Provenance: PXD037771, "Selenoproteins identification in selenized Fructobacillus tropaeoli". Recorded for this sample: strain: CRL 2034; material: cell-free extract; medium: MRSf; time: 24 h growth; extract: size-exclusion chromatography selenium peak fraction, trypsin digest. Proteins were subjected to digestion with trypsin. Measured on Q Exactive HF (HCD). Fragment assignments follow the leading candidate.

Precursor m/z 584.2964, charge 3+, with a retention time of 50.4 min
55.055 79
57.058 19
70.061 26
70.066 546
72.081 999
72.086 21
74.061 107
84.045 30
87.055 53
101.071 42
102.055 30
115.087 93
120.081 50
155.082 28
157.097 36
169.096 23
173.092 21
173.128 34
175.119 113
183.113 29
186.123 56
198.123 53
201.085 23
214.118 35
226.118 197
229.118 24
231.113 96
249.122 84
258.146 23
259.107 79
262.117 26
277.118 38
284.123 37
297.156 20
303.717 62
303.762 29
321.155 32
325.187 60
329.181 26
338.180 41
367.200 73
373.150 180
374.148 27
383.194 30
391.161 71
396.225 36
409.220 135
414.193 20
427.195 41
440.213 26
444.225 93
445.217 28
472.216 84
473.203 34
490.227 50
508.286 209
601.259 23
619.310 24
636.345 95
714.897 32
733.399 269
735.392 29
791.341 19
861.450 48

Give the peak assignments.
[(175.119, "y1"), (338.180, "y2"), (409.220, "y3"), (508.286, "y4"), (636.345, "y5"), (733.399, "y6"), (367.200, "y6++"), (861.450, "y8"), (277.118, "b2"), (391.161, "b3"), (490.227, "b4"), (321.155, "y2-NH3"), (619.310, "y5-NH3"), (259.107, "b2-H2O"), (373.150, "b3-H2O"), (472.216, "b4-H2O"), (473.203, "b4-NH3"), (601.259, "b5-H2O"), (102.055, "a1"), (249.122, "a2"), (155.082, "int. AT-H2O"), (157.097, "int. VG"), (169.096, "int. AP"), (173.092, "int. AT"), (186.123, "int. NV-CO"), (198.123, "int. PQ-CO"), (201.085, "int. EA"), (214.118, "int. NV"), (226.118, "int. PQ"), (229.118, "int. VE"), (258.146, "int. TVG"), (262.117, "int. FN"), (297.156, "int. APQ"), (325.187, "int. PQV"), (329.181, "int. ATVG"), (396.225, "int. APQV"), (70.066, "P immonium"), (72.081, "V immonium"), (74.061, "T immonium"), (84.045, "E-H2O immonium"), (87.055, "N immonium"), (101.071, "Q immonium"), (120.081, "F immonium")]

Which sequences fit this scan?
EFNVEATVGAPQVAYR
Confidence: confident

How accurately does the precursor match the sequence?
The m/z calculates to 584.2968, so the error is -0.7 ppm.